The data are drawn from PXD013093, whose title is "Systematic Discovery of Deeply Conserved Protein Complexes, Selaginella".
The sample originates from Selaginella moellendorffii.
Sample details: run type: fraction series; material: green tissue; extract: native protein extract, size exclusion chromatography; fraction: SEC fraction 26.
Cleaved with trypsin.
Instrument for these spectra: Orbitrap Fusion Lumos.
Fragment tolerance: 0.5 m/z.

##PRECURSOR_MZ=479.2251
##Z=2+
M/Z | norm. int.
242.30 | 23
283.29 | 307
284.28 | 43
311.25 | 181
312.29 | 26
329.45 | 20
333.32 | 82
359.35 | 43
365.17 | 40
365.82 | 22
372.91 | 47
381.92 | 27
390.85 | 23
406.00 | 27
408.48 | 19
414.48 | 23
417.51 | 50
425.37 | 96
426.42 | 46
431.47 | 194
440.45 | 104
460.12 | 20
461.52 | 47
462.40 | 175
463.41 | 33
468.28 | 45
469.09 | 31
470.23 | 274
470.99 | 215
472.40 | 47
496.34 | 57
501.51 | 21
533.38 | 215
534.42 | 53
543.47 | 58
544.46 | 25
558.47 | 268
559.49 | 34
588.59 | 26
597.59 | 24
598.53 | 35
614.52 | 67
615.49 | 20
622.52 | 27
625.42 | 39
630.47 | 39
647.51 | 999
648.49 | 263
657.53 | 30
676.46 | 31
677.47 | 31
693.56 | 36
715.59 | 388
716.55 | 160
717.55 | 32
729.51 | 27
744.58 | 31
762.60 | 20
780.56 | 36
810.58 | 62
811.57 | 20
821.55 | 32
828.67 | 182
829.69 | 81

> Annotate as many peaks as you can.
333.32 is y3 | 462.40 is y4 | 533.38 is y5 | 647.51 is y6 | 810.58 is y7 | 311.25 is b2 | 425.37 is b3 | 496.34 is b4 | 625.42 is b5 | 283.29 is a2 | 470.23 is prec-H2O^2 | 463.41 is y4 13C | 534.42 is y5 13C | 648.49 is y6 13C | 811.57 is y7 13C

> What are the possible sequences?
FYNAESAR (confidence 99%)

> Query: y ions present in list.
y3, y4, y5, y6 and y7.

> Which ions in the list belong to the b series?
b2, b3, b4 and b5.

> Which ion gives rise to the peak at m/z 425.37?
The peak at m/z 425.37 is the ion b3, which here means the first 3 residues (FYN), charge 1+.